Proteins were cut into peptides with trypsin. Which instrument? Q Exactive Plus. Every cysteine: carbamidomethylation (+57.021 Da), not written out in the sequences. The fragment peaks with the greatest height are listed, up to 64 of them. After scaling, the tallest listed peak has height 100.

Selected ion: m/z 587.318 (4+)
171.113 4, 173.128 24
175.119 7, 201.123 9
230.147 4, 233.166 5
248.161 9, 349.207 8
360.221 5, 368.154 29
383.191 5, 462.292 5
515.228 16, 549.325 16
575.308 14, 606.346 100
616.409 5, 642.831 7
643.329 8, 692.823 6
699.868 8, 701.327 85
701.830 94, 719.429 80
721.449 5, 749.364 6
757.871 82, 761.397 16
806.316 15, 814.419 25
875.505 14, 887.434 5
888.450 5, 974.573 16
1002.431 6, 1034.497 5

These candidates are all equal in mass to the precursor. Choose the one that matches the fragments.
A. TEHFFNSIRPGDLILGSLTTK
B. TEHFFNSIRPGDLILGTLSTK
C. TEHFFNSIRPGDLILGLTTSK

The peptide is TEHFFNSIRPGDLILGSLTTK (A). For the b and y ions, the match counts are 12 for A, 10 for B and 9 for C.

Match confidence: confident
Peaks accounted for:
m/z 171.11: int(LG)
m/z 173.13: int(SI-CO)
m/z 201.12: int(SI)
m/z 230.15: y2-H2O
m/z 248.16: y2
m/z 349.21: y3
m/z 360.22: y7++
m/z 368.15: b3
m/z 383.19: int(PGDL)
m/z 462.29: y4
m/z 515.23: b4
m/z 549.33: y5
m/z 606.35: y6
m/z 692.82: b12-NH3++
m/z 701.33: b12++
m/z 701.83: b12++ iso1
m/z 719.43: y7
m/z 749.36: b13-NH3++
m/z 757.87: b13++
m/z 814.42: b14++